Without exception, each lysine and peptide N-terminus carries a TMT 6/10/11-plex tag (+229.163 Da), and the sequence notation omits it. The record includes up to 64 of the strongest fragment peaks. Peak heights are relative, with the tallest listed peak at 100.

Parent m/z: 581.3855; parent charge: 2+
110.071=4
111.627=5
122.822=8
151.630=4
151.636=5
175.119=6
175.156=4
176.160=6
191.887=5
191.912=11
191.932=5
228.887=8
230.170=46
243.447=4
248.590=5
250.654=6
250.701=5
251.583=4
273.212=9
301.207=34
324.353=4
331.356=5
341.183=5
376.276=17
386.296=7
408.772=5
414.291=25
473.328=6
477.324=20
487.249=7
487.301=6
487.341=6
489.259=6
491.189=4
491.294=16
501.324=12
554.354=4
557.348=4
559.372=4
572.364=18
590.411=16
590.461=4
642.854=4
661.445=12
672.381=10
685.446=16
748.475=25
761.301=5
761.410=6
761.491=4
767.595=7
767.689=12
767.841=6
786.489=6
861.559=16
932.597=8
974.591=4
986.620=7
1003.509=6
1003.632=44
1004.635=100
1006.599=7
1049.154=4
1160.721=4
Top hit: ALSALTK
Conf.: 99%
Other possibilities: -
PTMs: only the fixed ones; Precursor mass error: +2.6 ppm; Bonds covered: 6 of 6; Measured neutral mass: 1160.756 Da; Residues the ladder does not order: none
Explained peaks:
230.170 tag ion
273.212 a1
301.207 b1
376.276 y1
386.296 a2
414.291 b2
473.328 a3
477.324 y2
501.324 b3
554.354 b4-18
572.364 b4
590.411 y3
661.445 y4
685.446 b5
748.475 y5
786.489 b6
861.559 y6

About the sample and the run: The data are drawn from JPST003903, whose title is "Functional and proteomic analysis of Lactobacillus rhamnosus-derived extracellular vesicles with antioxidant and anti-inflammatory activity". Taxon: Lacticaseibacillus rhamnosus. The proteins were cleaved with trypsin. MS2 fragmentation method: HCD.